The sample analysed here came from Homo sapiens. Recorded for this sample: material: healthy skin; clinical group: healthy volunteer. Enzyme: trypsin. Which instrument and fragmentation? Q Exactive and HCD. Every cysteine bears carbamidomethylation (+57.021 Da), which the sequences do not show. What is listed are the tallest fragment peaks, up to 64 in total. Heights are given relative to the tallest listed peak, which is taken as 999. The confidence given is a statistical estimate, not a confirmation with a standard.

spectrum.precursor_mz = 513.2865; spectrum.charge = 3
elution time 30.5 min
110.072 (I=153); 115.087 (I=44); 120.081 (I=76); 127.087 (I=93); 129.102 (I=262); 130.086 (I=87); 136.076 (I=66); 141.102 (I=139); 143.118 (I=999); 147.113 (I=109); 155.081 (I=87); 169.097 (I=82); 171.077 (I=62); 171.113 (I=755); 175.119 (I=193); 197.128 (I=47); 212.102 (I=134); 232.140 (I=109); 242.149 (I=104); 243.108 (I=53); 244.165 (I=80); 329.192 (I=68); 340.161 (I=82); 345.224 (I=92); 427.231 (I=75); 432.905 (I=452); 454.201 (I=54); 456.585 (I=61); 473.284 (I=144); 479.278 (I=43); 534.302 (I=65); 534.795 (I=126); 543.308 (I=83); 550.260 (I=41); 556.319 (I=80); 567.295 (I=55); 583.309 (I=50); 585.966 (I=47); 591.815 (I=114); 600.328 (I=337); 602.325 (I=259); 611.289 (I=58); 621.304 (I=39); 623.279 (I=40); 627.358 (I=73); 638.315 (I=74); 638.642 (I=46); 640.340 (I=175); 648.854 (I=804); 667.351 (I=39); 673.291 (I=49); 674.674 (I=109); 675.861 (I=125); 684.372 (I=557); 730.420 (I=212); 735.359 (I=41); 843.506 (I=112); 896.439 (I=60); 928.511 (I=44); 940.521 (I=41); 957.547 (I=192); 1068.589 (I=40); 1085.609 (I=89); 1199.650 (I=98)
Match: AVAPNQNLKEQGLR - near certain, 99%
Formula: C65H112N22O21; Monoisotopic mass: 1536.8372 Da; Precursor error: +0.3 ppm; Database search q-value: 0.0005; From protein: Collagen alpha-2(VI) chain (COL6A2, P12110); Location: 189-202; Protein's organism: Homo sapiens; Neutral mass: 1536.838 Da; Residues the ladder does not order: A1-V2, G12-L13
Interpreted peaks:
- 143.12: a2
- 648.85: y11 2+
- 171.11: b2
- 684.37: y12 2+
- 432.91: y11 3+
- 600.33: y10 2+
- 602.33: y5
- 730.42: y6
- 175.12: y1
- 957.55: y8
- 640.34: y11-NH3 2+
- 473.28: y4
- 141.10: int(AP-CO)
- 212.10: int(PN)
- 534.80: y9-NH3 2+
- 675.86: y12-NH3 2+
- 591.82: y10-NH3 2+
- 843.51: y7
- 242.15: b3
- 1199.65: y10
- 345.22: y3
- 1085.61: y9
- 543.31: y9 2+
- 169.10: int(AP)
- 340.16: int(PNQ)
- 534.30: y9-H2O 2+
- 456.59: y12 3+
- 454.20: int(PNQN)
- 243.11: int(NQ)
- 479.28: y8 2+
- 940.52: y8-NH3
- 1068.59: y9-NH3